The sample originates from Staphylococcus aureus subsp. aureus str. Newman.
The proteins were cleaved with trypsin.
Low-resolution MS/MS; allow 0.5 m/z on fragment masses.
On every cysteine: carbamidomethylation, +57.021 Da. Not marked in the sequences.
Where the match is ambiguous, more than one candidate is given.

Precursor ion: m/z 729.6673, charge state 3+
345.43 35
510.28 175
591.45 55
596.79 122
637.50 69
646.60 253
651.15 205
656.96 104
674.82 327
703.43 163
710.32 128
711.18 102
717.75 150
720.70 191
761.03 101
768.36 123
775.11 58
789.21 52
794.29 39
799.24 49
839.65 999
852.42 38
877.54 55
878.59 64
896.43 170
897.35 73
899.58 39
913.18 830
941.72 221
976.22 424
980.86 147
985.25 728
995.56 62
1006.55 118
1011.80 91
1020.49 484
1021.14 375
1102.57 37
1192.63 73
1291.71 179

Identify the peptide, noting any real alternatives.
1. RLEEEGYEWVKEEFGSAE (99%)

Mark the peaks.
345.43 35 unassigned
510.28 175 y_5
591.45 55 y_10++
596.79 122 b_9++
637.50 69 b_10-H2O++
646.60 253 b_10++
651.15 205 unassigned
656.96 104 unassigned
674.82 327 unassigned
703.43 163 unassigned
710.32 128 b_11++
711.18 102 unassigned
717.75 150 unassigned
720.70 191 unassigned
761.03 101 unassigned
768.36 123 y_7
775.11 58 b_12++
789.21 52 unassigned
794.29 39 unassigned
799.24 49 unassigned
839.65 999 b_13++
852.42 38 unassigned
877.54 55 b_7
878.59 64 unassigned
896.43 170 y_8
897.35 73 y_8 13C
899.58 39 unassigned
913.18 830 b_14++
941.72 221 b_15++
976.22 424 b_16-H2O++
980.86 147 unassigned
985.25 728 b_16++
995.56 62 y_9
1006.55 118 b_8
1011.80 91 b_17-H2O++
1020.49 484 b_17++
1021.14 375 unassigned
1102.57 37 unassigned
1192.63 73 b_9
1291.71 179 b_10

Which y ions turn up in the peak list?
y5, y7, y8, y9 and y10.

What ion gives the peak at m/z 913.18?
m/z: 913.18 | Ion: b_14++ | Description: the first 14 residues (RLEEEGYEWVKEEF), charge 2+

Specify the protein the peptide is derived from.
FeS assembly ATPase SufC (sufC, A0A0H3K7Q2), residues 236 to 253.

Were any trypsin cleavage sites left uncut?
Total missed: 2 (after R1 and K11).